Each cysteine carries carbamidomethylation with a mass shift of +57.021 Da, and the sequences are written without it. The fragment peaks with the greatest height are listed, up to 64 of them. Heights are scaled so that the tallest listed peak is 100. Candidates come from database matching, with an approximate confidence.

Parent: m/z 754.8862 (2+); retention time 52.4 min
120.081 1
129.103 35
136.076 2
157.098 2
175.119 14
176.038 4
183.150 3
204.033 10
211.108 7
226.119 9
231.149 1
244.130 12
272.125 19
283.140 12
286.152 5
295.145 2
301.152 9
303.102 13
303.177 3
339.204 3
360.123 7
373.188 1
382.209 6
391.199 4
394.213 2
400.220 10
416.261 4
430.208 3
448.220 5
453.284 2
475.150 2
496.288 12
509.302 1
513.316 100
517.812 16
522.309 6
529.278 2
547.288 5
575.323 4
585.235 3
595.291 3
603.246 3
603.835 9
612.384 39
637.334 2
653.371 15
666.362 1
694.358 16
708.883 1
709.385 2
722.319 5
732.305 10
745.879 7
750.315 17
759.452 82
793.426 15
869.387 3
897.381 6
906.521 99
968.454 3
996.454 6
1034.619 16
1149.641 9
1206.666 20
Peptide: [+43.0058]-CVGDKFFVPLQR
Probability correct: 0.90
Formula: C68H105N19O18S; Monoisotopic mass: 1507.7606 Da; From protein: Small RNA 2'-O-methyltransferase (HENMT1, Q5T8I9); Protein's organism: Homo sapiens; Measured neutral mass: 1507.758 Da
Peak annotations:
120.081 1 F immonium
129.103 35 internal-VG-CO
136.076 2 ?
157.098 2 internal-VG
175.119 14 y1
176.038 4 ?
183.150 3 ?
204.033 10 ?
211.108 7 ?
226.119 9 ?
231.149 1 ?
244.130 12 internal-DK
272.125 19 internal-VGD
283.140 12 ?
286.152 5 y2-NH3
295.145 2 internal-FF
301.152 9 internal-GDK
303.102 13 ?
303.177 3 y2
339.204 3 internal-PLQ
360.123 7 ?
373.188 1 ?
382.209 6 ?
391.199 4 internal-DKF
394.213 2 internal-FFV
400.220 10 internal-VGDK
416.261 4 y3
430.208 3 ?
448.220 5 internal-GDKF
453.284 2 ?
475.150 2 ?
496.288 12 y4-NH3
509.302 1 y8-NH3++
513.316 100 y4
517.812 16 y8++
522.309 6 internal-KFFV
529.278 2 ?
547.288 5 ?
575.323 4 y9++
585.235 3 ?
595.291 3 b10-NH3++
603.246 3 ?
603.835 9 y10++
612.384 39 y5
637.334 2 ?
653.371 15 y11++
666.362 1 ?
694.358 16 ?
708.883 1 ?
709.385 2 ?
722.319 5 ?
732.305 10 b6-H2O
745.879 7 parent-H2O++
750.315 17 ?
759.452 82 y6
793.426 15 ?
869.387 3 ?
897.381 6 ?
906.521 99 y7
968.454 3 ?
996.454 6 b8
1034.619 16 y8
1149.641 9 y9
1206.666 20 y10

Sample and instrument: Organism: Homo sapiens. Fragment ions were generated by HCD.